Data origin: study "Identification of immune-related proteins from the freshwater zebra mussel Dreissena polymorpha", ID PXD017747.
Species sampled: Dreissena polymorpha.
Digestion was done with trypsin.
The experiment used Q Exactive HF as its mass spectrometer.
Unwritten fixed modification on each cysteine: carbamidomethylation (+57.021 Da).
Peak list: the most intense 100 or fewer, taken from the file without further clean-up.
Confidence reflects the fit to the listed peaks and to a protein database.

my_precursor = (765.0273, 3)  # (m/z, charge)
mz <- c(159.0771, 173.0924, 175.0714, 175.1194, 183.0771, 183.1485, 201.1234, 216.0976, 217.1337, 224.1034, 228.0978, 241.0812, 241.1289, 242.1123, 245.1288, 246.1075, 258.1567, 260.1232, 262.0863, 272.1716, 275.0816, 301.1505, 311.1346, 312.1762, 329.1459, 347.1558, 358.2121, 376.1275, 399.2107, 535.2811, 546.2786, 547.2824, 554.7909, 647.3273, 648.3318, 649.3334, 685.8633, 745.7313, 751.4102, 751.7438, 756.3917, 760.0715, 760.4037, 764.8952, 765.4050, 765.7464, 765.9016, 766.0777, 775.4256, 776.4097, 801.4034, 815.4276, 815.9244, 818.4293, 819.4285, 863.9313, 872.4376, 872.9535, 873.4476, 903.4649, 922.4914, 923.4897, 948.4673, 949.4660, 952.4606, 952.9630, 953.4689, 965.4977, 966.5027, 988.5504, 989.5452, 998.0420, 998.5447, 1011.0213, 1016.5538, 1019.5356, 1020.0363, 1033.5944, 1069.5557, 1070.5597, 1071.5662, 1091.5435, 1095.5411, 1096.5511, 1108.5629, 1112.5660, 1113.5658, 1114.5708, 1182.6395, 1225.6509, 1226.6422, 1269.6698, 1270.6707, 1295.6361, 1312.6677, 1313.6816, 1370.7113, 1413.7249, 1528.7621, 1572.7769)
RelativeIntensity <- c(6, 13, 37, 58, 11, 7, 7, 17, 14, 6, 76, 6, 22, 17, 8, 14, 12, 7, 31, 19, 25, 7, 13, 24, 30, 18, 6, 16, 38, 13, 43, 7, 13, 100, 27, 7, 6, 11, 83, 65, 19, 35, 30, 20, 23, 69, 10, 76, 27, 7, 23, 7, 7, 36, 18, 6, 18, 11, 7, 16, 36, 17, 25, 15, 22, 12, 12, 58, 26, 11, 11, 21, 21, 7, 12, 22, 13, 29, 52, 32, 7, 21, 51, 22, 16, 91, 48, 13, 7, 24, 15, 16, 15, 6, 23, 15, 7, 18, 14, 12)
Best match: no reliable match